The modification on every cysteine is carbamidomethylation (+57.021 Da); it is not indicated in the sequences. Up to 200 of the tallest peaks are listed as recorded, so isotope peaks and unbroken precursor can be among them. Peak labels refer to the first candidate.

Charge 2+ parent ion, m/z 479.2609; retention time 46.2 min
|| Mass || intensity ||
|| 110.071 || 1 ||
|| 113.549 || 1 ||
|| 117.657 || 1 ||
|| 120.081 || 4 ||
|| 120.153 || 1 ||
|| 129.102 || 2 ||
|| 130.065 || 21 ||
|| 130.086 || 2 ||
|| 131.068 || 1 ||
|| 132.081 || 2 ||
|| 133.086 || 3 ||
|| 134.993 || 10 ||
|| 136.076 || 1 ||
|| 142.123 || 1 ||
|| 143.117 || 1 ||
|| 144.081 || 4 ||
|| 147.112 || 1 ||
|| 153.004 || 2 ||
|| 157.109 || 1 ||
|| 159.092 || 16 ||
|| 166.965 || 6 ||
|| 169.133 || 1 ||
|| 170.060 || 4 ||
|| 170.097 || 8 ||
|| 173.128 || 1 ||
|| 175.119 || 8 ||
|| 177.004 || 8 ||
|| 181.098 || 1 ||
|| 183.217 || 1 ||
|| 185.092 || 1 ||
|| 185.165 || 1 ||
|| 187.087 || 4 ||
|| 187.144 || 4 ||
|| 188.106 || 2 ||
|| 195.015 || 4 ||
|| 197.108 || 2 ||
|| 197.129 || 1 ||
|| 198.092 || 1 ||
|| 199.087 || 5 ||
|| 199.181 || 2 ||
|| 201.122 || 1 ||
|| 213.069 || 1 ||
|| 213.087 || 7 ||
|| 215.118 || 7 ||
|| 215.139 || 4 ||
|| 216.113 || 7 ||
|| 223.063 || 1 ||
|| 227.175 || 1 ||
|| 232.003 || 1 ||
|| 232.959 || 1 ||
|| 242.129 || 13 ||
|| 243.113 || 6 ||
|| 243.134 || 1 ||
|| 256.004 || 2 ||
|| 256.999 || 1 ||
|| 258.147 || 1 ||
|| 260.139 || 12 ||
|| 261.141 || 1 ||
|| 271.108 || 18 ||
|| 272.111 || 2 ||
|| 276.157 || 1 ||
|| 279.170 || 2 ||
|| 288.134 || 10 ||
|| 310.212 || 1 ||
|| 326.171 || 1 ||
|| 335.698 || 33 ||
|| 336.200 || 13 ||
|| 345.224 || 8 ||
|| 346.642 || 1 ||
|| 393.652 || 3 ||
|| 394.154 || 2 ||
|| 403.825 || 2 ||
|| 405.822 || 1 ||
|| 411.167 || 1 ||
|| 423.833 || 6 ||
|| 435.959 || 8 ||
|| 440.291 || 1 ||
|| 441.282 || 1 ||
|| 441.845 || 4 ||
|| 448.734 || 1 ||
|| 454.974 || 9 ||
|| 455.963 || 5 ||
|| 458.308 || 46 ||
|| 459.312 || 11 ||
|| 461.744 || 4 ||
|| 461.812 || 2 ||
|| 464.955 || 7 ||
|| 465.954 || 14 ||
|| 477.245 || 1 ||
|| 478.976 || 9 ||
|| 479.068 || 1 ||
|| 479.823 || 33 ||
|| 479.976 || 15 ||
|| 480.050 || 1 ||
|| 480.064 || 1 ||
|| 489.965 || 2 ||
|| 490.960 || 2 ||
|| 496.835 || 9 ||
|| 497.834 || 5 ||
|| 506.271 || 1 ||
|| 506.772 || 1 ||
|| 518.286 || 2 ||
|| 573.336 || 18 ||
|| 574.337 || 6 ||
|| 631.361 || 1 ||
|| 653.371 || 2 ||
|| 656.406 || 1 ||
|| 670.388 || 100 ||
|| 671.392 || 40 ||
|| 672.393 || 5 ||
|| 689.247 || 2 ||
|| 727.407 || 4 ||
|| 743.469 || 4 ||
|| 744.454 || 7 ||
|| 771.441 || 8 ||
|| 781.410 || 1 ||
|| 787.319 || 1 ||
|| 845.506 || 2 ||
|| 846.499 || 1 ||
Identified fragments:
* 175.12 = y1+ +R
* 345.22 = y3+ +GL
* 458.31 = y4+ +L
* 573.34 = y5+ +D
* 670.39 = y6+ +P
* 335.70 = y6++
* 771.44 = y7+ +T
* 288.13 = b2+ +WT
* 157.11 = y1-H2O+
* 441.28 = y4-NH3+
* 260.14 = a2+
* 185.09 = int. PD-CO
* 213.09 = int. PD
* 326.17 = int. PDL
* 159.09 = Imm-W
* 261.14 = a2+ isotope
* 336.20 = y6++ isotope
* 459.31 = y4+ isotope
* 574.34 = y5+ isotope
* 671.39 = y6+ isotope
* 672.39 = y6+ 2nd isotope
Call: WTPDLGLR - firm
Mods: none; Monoisotopic mass: 956.5080 Da; Bond coverage: 6 of 7; Protein's organism: Homo sapiens; Observed mass: 956.507 Da

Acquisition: The biological source of the sample is Homo sapiens. Fragmented by HCD.